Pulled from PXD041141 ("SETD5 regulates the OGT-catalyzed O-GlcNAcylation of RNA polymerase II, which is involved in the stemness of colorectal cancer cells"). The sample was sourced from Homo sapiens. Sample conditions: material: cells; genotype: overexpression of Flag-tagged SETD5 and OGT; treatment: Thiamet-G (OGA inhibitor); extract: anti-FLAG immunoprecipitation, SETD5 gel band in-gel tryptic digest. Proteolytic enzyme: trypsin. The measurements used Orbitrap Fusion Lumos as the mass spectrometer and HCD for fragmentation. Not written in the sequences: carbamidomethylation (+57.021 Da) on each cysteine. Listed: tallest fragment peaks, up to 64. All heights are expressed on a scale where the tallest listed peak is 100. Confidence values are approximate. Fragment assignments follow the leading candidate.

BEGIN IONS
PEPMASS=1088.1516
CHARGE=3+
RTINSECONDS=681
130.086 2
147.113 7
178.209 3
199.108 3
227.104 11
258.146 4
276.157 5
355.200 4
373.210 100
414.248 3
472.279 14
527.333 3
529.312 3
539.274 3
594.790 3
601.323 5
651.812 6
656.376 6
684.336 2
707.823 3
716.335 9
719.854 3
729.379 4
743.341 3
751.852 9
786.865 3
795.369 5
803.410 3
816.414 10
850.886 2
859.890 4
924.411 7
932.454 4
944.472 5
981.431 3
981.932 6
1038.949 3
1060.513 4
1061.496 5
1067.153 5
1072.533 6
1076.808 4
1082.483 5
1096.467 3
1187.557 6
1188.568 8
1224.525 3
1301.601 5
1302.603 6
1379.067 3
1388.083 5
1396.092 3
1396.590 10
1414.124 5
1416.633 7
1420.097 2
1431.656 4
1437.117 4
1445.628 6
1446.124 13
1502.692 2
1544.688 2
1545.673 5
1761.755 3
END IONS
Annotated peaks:
130.086 → y1-17
147.113 → y1
199.108 → internal PE-28
227.104 → internal PE
258.146 → y2-18
276.157 → y2
355.200 → y3-18
373.210 → y3
414.248 → b3
472.279 → y4
527.333 → b4
594.790 → b9^2
601.323 → y5
651.812 → b10^2
656.376 → b5
707.823 → b11-17^2
716.335 → b11^2
729.379 → y6
743.341 → b12-17^2
751.852 → b12^2
795.369 → b13^2
803.410 → b6
816.414 → y7
850.886 → b14-18^2
859.890 → b14^2
924.411 → b15^2
932.454 → b7
944.472 → y8
981.431 → b16^2
981.932 → b16^2 13C
1060.513 → b8
1072.533 → y9
1082.483 → parent-17^3
1187.557 → y10
1188.568 → b9
1301.601 → y11
1302.603 → y11 13C
1396.092 → b23^2
1431.656 → b11
1437.117 → b24-17^2
1445.628 → b24^2
1446.124 → b24^2 13C
1502.692 → b12
1544.688 → y13
Sequence: RKELEM[Oxidation]EQQNEASEENNDQQSQEVPEK
Match confidence: confident, 99%
PTMs: oxidation on M6
Elemental formula: C129H208N40O57S
Monoisotopic mass: 3261.4328 Da
Intensity explained: 81%
Bonds covered: 24 of 26
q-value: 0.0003
Source protein: Histone-lysine N-methyltransferase SETD5 (SETD5, Q9C0A6)
Location: 446-472
Taxon: Homo sapiens
Measured neutral mass: 3261.433 Da
Order not shown by the fragments: R1-E3